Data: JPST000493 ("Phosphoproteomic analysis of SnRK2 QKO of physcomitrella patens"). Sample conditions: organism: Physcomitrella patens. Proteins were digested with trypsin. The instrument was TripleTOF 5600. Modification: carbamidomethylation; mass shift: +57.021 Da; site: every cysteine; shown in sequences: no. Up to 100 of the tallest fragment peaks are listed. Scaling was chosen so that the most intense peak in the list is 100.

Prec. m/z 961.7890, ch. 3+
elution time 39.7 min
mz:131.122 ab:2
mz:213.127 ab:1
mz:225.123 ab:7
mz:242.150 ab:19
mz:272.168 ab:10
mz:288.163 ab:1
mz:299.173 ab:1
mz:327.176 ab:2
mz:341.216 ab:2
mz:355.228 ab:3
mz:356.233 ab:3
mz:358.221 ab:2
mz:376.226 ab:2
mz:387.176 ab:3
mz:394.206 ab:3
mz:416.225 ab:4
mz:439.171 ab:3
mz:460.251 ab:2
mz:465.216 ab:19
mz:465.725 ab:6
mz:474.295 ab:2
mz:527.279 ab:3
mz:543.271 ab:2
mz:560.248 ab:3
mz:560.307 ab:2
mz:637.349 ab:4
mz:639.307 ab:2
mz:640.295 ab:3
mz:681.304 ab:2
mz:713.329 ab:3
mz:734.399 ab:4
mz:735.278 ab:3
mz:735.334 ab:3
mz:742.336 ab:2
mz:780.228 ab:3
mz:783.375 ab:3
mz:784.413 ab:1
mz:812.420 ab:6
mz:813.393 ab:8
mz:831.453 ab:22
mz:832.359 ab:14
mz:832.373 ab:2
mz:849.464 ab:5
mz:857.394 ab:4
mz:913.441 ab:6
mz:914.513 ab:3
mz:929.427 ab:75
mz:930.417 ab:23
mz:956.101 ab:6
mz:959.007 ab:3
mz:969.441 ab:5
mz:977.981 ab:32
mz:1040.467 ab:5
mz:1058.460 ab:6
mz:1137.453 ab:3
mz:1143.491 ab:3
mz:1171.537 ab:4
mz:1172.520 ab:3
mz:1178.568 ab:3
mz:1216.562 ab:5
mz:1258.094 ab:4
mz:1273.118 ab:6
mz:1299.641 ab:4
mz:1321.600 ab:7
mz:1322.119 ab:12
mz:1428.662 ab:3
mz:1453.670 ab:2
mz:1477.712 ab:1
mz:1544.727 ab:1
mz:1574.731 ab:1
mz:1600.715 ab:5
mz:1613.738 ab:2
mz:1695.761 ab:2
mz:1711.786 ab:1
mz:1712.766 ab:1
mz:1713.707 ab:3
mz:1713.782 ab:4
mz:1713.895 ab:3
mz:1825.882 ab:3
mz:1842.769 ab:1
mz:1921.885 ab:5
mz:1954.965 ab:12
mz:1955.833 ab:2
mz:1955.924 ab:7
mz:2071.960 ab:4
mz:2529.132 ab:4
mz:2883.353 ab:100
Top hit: LQLGDEGVSSSVHSQTSLEPPPAQS[Phospho]PR
Estimated probability: 0.99
Precursor error: +0.1 ppm
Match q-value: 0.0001
Observed mass: 2882.345 Da
Peak labels:
225.123  b2-NH3
242.150  b2
272.168  y2
299.173  internal-QLG
355.228  b3
394.206  internal-PPAQ
416.225  y8-H3PO4^2
439.171  y3
465.216  y8^2
527.279  b5
637.349  y6-H3PO4
639.307  b6-NH3
734.399  y7-H3PO4
735.334  y13-H2O^2
812.420  b8
813.393  b16^2
831.453  y8-H3PO4
832.373  y7
913.441  b18^2
929.427  y8
956.101  p-NH3^3
969.441  b10-NH3
977.981  b19^2
1040.467  y9-H2O
1058.460  y9
1171.537  y10
1321.600  y25^2
1574.731  y14
1695.761  b17-NH3
1711.786  y15
1825.882  b18
1954.965  b19
2071.960  y19
2529.132  y24
2883.353  p